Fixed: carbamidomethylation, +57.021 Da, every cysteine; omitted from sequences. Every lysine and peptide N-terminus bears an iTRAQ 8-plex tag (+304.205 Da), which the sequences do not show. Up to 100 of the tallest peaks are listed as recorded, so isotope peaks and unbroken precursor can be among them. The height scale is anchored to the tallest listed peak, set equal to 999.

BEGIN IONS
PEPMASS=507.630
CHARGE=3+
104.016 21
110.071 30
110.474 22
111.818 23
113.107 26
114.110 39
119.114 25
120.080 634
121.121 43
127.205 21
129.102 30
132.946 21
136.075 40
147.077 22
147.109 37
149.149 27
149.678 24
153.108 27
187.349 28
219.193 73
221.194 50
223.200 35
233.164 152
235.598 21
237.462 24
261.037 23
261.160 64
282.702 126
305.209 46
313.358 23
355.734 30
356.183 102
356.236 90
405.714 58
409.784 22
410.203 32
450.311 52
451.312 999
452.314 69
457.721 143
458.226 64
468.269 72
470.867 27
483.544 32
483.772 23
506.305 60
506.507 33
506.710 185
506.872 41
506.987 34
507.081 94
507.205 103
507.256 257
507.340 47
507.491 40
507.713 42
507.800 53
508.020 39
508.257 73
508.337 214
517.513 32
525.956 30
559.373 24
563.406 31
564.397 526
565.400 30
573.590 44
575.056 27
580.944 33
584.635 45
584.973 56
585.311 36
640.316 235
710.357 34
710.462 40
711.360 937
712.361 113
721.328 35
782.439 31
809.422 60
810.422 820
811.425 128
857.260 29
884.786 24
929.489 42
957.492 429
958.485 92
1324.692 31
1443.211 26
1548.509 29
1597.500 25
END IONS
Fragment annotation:
451.312  y1 +K
564.397  y2 +L
282.702  y2(2+)
356.236  y3(2+) +F
468.269  b1 +Y
640.316  b3 +GD
711.360  b4 +A
810.422  b5 +V
957.492  b6 +F
929.489  a6
136.075  immonium Y
305.209  whole tag
113.107  tag reporter
114.110  tag reporter
119.114  tag reporter
121.121  tag reporter
452.314  y1 isotope
565.400  y2 isotope
712.361  b4 isotope
811.425  b5 isotope
Best candidate: YGDAVFLK
Assignment confidence: 90%
Molecular formula: C58[13C]14H113N15[15N]2O18; Calculated mass: 1519.8860 Da; Share of listed intensity explained: 54%; Observed mass: 1519.868 Da; Order not shown by the fragments: G2-D3

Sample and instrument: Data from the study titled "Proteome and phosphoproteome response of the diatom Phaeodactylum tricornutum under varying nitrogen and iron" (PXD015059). The sample originates from Phaeodactylum tricornutum. Sample conditions: material: cells. Digestion of the proteins employed trypsin. These spectra were measured on LTQ Orbitrap Velos.